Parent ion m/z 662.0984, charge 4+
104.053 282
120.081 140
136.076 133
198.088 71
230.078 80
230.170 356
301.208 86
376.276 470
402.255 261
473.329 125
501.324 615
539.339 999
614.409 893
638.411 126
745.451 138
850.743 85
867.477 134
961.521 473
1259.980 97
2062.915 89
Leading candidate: (tmt)-ATVLMTDINEFNTVNDVYK(tmt)
Confidence: secure, 99%
Calculated monoisotopic mass: 2644.3824 Da; Precursor error: -6.8 ppm; Share of listed intensity explained: 94%; Cleavages seen: 10 of 18; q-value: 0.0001; Protein: 2-iminobutanoate/2-iminopropanoate deaminase (rida, Q6AXL2)
Marked peaks: 539.339 [y2], 614.409 [b4], 501.324 [b3], 961.521 [b7], 376.276 [y1], 230.170 [cleaved tag], 104.053 [imm M], 402.255 [b2], 120.081 [imm F], 745.451 [b5], 867.477 [y5], 136.076 [imm Y], 638.411 [y3], 473.329 [a3], 301.208 [b1], 230.078 [internal ND]

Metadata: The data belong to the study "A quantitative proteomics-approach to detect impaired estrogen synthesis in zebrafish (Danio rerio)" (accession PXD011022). Species sampled: Danio rerio. Tissue homogenized in urea/thiourea/CHAPS/TEAB; TCEP reduction, iodoacetamide alkylation, overnight trypsin digestion; TMT-6plex labelling and pooling; nanoLC gradient 5–95% acetonitrile, data-dependent acquisition on Q Exactive. Experimental condition: material: liver; time: 21 days exposure. Digestion was done with trypsin. Instrument for these spectra: Q Exactive.